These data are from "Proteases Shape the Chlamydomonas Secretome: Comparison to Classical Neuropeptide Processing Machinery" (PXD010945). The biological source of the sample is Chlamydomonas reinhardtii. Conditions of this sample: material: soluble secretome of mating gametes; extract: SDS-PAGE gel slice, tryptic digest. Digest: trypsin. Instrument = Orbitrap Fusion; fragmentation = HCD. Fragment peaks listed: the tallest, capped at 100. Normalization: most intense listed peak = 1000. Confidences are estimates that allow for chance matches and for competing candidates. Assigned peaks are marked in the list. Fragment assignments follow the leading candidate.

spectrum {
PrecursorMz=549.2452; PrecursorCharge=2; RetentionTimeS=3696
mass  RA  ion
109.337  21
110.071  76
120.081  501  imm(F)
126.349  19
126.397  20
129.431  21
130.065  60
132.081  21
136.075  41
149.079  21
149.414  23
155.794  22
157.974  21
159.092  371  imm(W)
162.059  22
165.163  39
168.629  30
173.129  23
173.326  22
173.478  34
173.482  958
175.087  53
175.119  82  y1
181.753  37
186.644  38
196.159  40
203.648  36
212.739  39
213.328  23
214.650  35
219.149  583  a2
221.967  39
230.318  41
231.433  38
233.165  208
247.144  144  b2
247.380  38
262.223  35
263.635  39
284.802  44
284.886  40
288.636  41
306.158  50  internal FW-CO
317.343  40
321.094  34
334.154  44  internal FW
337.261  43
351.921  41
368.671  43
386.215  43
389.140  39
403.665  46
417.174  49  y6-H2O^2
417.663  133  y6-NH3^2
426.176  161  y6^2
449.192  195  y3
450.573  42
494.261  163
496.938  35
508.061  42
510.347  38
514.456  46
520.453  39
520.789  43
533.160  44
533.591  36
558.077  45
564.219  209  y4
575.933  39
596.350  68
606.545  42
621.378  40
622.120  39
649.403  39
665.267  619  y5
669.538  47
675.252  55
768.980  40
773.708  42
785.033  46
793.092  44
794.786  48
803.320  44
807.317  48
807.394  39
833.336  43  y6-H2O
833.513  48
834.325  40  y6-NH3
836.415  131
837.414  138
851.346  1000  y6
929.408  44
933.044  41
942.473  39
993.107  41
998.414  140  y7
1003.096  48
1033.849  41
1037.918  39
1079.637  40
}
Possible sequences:
1) VFWTDC[Carbamidomethyl]NR (prob. 99%)
Modifications: carbamidomethylation on C6
Explained intensity: 49%
Cleavages seen: 6 of 7
Protein: Eukaryotic translation initiation factor 3 subunit I (CHLRE_03g194400v5, A8IWL4)
Residues: 152-159
Observed mass: 1096.476 Da
Residues whose order the peaks leave open: C6-N7